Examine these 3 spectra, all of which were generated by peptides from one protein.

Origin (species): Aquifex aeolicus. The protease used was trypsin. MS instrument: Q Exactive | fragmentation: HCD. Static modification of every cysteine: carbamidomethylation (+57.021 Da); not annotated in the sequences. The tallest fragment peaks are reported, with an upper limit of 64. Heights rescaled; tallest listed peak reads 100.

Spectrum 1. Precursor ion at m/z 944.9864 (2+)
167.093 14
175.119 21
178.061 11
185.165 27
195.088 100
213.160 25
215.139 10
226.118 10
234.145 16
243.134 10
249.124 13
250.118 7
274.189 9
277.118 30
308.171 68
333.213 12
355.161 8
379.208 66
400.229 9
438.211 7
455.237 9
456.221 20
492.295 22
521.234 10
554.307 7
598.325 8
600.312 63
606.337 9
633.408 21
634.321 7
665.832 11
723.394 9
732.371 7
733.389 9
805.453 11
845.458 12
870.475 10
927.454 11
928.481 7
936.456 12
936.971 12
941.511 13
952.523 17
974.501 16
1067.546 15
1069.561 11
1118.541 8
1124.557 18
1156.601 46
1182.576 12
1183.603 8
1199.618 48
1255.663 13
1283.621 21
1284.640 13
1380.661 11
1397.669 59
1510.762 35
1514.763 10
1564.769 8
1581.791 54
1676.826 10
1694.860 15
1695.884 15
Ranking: {"GHIAINTDDFGDFVIVR": "90%"}
Identified fragments: 167.093 [a2]; 175.119 [y1]; 185.165 [int. VI-CO]; 195.088 [b2]; 213.160 [int. VI]; 274.189 [y2]; 308.171 [b3]; 379.208 [b4]; 492.295 [b5]; 606.337 [b6]; 633.408 [y5]; 805.453 [y7]; 952.523 [y8]; 1067.546 [y9]; 1182.576 [y10]; 1283.621 [y11]; 1397.669 [y12]; 1510.762 [y13]; 1564.769 [y14-NH3]; 1581.791 [y14]; 1694.860 [y15]

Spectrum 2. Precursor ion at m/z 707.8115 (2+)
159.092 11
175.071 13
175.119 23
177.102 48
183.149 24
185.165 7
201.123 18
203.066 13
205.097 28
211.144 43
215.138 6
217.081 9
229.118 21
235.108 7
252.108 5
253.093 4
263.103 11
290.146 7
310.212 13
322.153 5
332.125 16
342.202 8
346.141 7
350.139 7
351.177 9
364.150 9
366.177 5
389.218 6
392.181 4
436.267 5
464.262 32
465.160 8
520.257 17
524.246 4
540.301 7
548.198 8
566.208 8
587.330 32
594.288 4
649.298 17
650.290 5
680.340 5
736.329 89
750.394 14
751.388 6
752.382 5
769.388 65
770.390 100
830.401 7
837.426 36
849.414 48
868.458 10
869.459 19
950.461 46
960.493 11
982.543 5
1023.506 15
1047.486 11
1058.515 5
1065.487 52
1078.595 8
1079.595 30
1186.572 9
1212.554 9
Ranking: {"DSFDTLSEMVDR": "99%"}
Identified fragments: 175.071 [a2]; 175.119 [y1]; 203.066 [b2]; 290.146 [y2]; 332.125 [b3-H2O]; 346.141 [int. MVD]; 364.150 [int. FDT]; 389.218 [y3]; 465.160 [b4]; 520.257 [y4]; 524.246 [y9-H2O++]; 548.198 [b5-H2O]; 566.208 [b5]; 649.298 [y5]; 650.290 [y11++]; 736.329 [y6]; 849.414 [y7]; 950.461 [y8]; 1047.486 [y9-H2O]; 1065.487 [y9]; 1212.554 [y10]

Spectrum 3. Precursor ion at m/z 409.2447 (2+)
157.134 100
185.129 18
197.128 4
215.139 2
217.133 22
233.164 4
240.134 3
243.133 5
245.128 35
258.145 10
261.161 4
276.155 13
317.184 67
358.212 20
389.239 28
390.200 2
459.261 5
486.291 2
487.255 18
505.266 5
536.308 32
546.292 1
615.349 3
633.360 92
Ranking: {"AIPFLEK": "99%"}
Identified fragments: 157.134 [a2]; 185.129 [b2]; 215.139 [int. LE-CO]; 217.133 [int. PF-CO]; 233.164 [int. FL-CO]; 243.133 [int. LE]; 245.128 [int. PF]; 258.145 [y2-H2O]; 261.161 [int. FL]; 276.155 [y2]; 317.184 [y5++]; 358.212 [int. IPF]; 389.239 [y3]; 390.200 [int. FLE]; 487.255 [int. PFLE]; 536.308 [y4]; 615.349 [y5-H2O]; 633.360 [y5]

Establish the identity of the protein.
Glutamate--tRNA ligase (gltX, O67271).

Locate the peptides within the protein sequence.
GHIAINTDDFGDFVIVR (163-179), AIPFLEK (331-337), DSFDTLSEMVDR (357-368).

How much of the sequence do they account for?
They account for 36 of the protein's 473 residues (8%).